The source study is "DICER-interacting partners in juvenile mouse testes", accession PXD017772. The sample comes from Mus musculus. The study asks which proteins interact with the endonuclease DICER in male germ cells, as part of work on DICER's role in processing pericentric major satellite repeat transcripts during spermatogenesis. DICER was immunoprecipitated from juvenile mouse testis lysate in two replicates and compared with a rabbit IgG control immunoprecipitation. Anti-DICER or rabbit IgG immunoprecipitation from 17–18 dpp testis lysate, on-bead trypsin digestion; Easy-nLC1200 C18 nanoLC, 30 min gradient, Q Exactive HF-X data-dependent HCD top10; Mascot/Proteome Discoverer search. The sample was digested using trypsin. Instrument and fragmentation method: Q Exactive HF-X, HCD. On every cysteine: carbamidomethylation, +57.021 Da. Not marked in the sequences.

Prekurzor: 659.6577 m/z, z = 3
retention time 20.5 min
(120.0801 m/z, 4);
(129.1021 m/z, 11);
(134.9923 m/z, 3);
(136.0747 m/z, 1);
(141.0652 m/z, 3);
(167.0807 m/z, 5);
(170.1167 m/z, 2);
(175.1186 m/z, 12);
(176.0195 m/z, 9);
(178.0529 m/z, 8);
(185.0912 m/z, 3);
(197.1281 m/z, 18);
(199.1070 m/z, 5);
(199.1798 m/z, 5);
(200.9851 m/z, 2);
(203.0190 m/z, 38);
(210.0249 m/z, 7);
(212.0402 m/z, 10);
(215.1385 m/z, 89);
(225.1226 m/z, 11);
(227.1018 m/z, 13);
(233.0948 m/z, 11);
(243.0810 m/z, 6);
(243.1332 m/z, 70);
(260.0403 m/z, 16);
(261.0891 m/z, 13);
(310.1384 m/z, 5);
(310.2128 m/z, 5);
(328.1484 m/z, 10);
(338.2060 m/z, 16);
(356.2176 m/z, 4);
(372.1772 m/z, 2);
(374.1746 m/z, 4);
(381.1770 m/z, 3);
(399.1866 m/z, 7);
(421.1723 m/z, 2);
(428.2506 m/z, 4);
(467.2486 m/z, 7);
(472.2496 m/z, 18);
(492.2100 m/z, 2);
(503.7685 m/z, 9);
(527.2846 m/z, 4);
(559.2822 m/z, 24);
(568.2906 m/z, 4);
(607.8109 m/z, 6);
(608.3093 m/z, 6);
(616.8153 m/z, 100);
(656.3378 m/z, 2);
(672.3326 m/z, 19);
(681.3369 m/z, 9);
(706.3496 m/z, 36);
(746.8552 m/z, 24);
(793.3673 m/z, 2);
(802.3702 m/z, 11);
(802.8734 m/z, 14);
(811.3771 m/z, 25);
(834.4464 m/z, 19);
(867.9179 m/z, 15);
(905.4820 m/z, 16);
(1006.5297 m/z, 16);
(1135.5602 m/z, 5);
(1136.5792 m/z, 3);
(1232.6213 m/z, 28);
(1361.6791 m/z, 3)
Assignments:
175.1186: y1 +R
472.2496: y4 +PAE
559.2822: y5 +S
706.3496: y6 +F
834.4464: y7 +K
905.4820: y8 +A
1006.5297: y9 +T
503.7685: y9++
568.2906: y10++ +E
1232.6213: y11 +P
616.8153: y11++
681.3369: y12++ +E
746.8552: y13++ +M
811.3771: y14++ +E
867.9179: y15++ +L
243.1332: b2 +EL
356.2176: b3 +L
607.8109: y11-H2O++
672.3326: y12-H2O++
802.3702: y14-H2O++
225.1226: b2-H2O
338.2060: b3-H2O
467.2486: b4-H2O
793.3673: b14-NH3++
215.1385: a2
167.0807: int(SP-H2O)
185.0912: int(SP)
199.1070: int(EP-CO)
227.1018: int(EP)
233.0948: int(EM-CO)
243.0810: int(EM-H2O)
261.0891: int(EM)
310.1384: int(PET-H2O)
328.1484: int(PET)
374.1746: int(LEM)
399.1866: int(PETA)
527.2846: int(PETAK)
120.0801: imm. F
608.3093: y11-H2O++ M+1
802.8734: y14-H2O++ M+1
Peptide candidates:
- ELLEMEPETAKFSPAER (confident)
Molecular formula: C86H137N21O30S
Monoisotopic mass: 1975.9561 Da
Matched intensity: 81%
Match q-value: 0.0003
Source protein: Endoribonuclease Dicer (Dicer1, Q8R418)
Residues: 1850-1866
Precursor neutral mass: 1975.951 Da